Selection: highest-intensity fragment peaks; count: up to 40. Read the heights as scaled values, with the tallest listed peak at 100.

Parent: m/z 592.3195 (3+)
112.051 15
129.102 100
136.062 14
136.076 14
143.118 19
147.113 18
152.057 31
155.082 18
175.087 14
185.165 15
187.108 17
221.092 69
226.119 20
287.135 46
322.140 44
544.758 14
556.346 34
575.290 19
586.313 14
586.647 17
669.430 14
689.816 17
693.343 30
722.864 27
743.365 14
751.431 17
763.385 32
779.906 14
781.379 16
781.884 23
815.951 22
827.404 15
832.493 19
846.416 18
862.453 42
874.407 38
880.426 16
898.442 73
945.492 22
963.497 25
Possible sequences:
* GSEEQRQKYLPQLAK	secure
Share of listed intensity explained: 30%; Bond coverage: 7 of 14; Protein: Glutaryl-CoA dehydrogenase, mitochondrial (GCDH, Q92947); Location: 156-170; Order taken from the database: G1-S2, E4-K8, P11-Q12, L13-A14
Peak annotations: 129.102 y(1)-H2O+ | 136.076 Imm-Y | 147.113 y(1)+ | 544.758 b(9)-H2O++ | 556.346 y(5)+ | 586.313 precursor-H2O+++ | 586.647 precursor-NH3+++ | 669.430 y(6)+ | 722.864 b(12)++ | 751.431 y(12)++ | 815.951 y(13)++ | 832.493 y(7)+

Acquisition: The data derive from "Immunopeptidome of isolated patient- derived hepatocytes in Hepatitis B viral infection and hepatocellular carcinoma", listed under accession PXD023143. The specimen is from Homo sapiens. The sample: extract: HLA-I bound peptides (immunoprecipitation). Protease: none. Run on Orbitrap Fusion Lumos, fragmented with HCD.